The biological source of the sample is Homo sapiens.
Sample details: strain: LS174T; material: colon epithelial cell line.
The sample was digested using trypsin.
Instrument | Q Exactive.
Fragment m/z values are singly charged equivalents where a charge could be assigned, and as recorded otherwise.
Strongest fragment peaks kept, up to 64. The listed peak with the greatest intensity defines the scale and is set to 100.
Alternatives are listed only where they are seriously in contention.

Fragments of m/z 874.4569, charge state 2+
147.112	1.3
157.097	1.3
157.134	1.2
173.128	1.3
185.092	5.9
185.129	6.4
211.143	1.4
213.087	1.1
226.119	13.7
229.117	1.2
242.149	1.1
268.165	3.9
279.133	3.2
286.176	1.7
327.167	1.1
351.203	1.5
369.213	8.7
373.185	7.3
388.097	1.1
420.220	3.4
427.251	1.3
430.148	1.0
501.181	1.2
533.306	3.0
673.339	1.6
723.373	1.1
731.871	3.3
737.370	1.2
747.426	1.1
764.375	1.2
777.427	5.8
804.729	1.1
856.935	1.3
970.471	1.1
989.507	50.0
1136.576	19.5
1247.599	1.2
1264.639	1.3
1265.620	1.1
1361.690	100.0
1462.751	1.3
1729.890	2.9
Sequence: IATTPQFPDMILSASR
Confidence in the match: almost certain
Modified residues: none; Molecular formula: C77H126N20O24S; Bond coverage: 9 of 15; Protein match: Small ribosomal subunit protein RACK1 (RACK1, P63244); Protein positions: 21-36; Order not shown by the fragments: I1-A2, P8-D9, M10-I11, S13-R16
Peak identities: 157.13 a2; 185.09 int(PD-28); 185.13 b2; 213.09 int(PD); 226.12 int(PQ); 268.17 b3-18; 286.18 b3; 327.17 int(TPQ); 369.21 b4-18; 373.19 int(PQF); 420.22 y4; 533.31 y5; 731.87 y13^2; 777.43 y7; 989.51 y9; 1136.58 y10; 1247.60 y11-17; 1264.64 y11; 1361.69 y12